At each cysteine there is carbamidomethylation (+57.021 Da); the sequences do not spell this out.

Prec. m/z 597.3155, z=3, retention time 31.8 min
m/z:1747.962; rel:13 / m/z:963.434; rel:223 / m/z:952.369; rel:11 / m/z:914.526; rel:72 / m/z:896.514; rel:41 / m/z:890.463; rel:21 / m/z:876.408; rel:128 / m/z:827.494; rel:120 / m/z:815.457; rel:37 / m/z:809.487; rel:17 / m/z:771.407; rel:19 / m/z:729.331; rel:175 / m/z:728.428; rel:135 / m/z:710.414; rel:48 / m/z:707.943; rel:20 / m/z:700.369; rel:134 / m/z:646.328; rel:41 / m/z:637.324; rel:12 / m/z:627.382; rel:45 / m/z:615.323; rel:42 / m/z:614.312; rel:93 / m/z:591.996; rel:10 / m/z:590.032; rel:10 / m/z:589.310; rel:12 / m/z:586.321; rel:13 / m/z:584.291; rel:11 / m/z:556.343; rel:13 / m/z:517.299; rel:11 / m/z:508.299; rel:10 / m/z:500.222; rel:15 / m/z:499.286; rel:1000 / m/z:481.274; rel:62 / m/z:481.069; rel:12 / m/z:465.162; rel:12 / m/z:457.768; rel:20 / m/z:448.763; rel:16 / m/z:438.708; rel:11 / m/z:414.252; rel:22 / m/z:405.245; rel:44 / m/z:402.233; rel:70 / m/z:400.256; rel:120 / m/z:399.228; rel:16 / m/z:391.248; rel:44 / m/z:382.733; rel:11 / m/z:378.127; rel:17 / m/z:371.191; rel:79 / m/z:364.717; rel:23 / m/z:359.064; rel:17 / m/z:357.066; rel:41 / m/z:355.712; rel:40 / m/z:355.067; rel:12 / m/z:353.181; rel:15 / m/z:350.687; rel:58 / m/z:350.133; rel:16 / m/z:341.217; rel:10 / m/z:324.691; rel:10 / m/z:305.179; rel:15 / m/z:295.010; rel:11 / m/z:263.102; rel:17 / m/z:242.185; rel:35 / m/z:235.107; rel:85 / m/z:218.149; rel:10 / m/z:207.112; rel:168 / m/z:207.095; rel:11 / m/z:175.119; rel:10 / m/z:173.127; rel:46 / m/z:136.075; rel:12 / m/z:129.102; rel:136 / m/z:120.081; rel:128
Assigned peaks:
218.15: y2+
305.18: y3+
402.23: y4+
499.29: y5+
614.31: y6+
729.33: y7+
876.41: y8+
438.71: y8++
963.43: y9+
242.19: b2+
556.34: b5+
627.38: b6+
728.43: b7+
364.72: b7++
827.49: b8+
414.25: b8++
914.53: b9+
457.77: b9++
646.33: b12++
129.10: y1-H2O+
481.27: y5-H2O+
710.41: b7-H2O+
355.71: b7-H2O++
809.49: b8-H2O+
405.25: b8-H2O++
896.51: b9-H2O+
448.76: b9-H2O++
637.32: b12-H2O++
207.11: int. SF-CO
235.11: int. SF
263.10: int. FD
350.13: int. SFD
353.18: int. PPSA
378.13: int. FDD
465.16: int. SFDD
120.08: imm F
Best match: KLKGEATVSFDDPPSAK
P(correct): 0.99
Mods: none
Chemical formula: C79H128N20O27
Calculated monoisotopic mass: 1788.9258 Da
Intensity explained: 77%
Cleavages seen: 12 of 16
From protein: RNA-binding protein FUS (FUS, P35637)
Position in protein: 332-348
Protein's organism: Homo sapiens
Order not fixed by the main ion series: K1-L2, K3-E5, A16-K17

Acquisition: The sample analysed here came from Homo sapiens. Precursors were fragmented using HCD.